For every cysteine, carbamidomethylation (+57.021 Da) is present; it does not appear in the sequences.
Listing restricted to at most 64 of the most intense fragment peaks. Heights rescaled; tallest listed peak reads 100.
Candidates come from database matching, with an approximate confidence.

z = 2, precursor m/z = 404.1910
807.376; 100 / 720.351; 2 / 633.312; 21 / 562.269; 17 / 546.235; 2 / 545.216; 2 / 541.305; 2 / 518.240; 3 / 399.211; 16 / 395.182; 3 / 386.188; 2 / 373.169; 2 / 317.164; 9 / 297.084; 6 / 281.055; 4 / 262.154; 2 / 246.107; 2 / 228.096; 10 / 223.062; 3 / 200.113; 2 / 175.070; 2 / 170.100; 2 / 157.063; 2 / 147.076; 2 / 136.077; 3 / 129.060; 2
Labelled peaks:
immonium Y	136.077
a2	147.076
b2-H2O	157.063
b2	175.070
b3-H2O	228.096
b3	246.107
y2	262.154
y5²⁺	317.164
prec-H2O²⁺	395.182
y3	399.211
a5	518.240
b5	546.235
y4	562.269
y5	633.312
y6	720.351
prec	807.376
Candidates: {"SSAYHSR": "very high"}
Modifications: none
Chemical formula: C33H50N12O12
Theoretical neutral mass: 806.3671 Da
Precursor error: +0.4 ppm
Intensity explained: 88%

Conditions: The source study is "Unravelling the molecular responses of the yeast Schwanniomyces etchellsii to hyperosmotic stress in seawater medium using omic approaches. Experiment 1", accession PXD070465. Experimental condition: organism: Schwanniomyces etchellsii; strain: CECT 11406; material: yeast cells. Peptides were produced with trypsin as the protease. The experiment used TripleTOF 6600+ as its mass spectrometer.